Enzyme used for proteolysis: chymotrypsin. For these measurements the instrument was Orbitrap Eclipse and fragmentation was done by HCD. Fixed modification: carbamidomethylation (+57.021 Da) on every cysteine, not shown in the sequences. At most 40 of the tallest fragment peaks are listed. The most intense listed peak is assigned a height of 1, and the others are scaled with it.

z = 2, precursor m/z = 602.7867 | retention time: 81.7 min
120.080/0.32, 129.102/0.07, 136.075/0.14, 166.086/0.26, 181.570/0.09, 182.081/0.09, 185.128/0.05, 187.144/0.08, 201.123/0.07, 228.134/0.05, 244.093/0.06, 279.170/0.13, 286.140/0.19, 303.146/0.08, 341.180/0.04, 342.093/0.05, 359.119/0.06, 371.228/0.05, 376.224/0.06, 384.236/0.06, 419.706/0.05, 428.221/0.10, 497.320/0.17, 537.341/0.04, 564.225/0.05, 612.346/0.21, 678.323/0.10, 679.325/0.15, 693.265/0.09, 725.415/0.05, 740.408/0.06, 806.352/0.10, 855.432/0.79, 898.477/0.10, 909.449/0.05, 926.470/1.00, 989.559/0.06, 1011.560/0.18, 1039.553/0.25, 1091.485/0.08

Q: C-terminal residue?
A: F, that is, phenylalanine.

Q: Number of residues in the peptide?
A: Length: 10 residues.

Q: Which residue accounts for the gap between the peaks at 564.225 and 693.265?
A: The residue matching the gap of 129.040 is glutamate (E), residue mass 129.043.

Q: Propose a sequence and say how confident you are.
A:
1) LGDLLETCHF	very high, 99%

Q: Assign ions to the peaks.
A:
y1 166.086
y2 303.146
y4 564.225
y5 693.265
y6 806.352
y9 1091.485
b3 286.140
F immonium 120.080

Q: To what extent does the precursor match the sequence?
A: Calc. m/z 602.7870, error -0.5 ppm.

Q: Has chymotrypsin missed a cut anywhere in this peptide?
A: The missed-cleavage count is 3, with no cut after L1, L4 and L5.

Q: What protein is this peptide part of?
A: Eukaryotic translation initiation factor 3 subunit K (EIF3K, Q9UBQ5), residues 105 to 114.

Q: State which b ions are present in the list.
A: b3.